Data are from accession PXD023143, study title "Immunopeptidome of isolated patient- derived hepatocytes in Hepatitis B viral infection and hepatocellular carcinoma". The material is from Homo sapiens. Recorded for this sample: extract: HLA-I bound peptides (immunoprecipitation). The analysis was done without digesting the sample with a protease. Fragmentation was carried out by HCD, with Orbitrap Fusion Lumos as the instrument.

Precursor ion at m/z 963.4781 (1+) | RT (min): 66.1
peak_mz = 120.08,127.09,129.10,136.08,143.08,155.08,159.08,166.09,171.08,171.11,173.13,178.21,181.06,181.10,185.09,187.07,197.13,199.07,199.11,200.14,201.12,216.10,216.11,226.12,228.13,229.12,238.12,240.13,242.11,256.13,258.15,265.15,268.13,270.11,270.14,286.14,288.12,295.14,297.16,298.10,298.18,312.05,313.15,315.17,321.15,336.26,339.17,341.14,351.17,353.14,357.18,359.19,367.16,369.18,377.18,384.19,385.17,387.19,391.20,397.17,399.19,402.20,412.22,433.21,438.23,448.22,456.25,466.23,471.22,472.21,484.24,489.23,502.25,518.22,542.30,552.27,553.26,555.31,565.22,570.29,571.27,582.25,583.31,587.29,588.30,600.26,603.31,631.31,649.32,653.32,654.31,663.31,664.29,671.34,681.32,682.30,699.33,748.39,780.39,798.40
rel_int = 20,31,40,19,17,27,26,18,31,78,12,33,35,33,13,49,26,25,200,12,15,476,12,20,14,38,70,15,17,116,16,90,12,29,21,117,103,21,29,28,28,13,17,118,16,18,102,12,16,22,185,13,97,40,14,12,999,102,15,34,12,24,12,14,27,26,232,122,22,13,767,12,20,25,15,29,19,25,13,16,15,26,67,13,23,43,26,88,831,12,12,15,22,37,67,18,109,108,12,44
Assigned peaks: 120.08 is imm(F) | 166.09 is y1 | 216.10 is b2 | 238.12 is internal-PTG-H2O | 256.13 is internal-PTG | 265.15 is y2 | 268.13 is internal-GEV-H2O | 270.11 is internal-TGE-H2O | 286.14 is internal-GEV | 288.12 is internal-TGE | 298.18 is internal-VPT | 315.17 is b3 | 385.17 is internal-PTGE | 387.19 is internal-TGEV | 412.22 is b4 | 433.21 is y4-H2O | 484.24 is internal-PTGEV | 542.30 is a6 | 552.27 is y5 | 553.26 is b6-NH3 | 570.29 is b6 | 631.31 is y6-H2O | 649.32 is y6 | 671.34 is a7 | 681.32 is b7-H2O | 682.30 is b7-NH3 | 699.33 is b7 | 748.39 is y7 | 780.39 is b8-H2O | 798.40 is b8
Top hit: SQVPTGEVF
Certainty: confident
Mods: none; Chemical formula: C43H66N10O15; Calculated monoisotopic mass: 962.4709 Da; Mass error: -0.1 ppm; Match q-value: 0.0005; Precursor neutral mass: 962.471 Da; Order not fixed by the main ion series: S1-Q2, T5-G6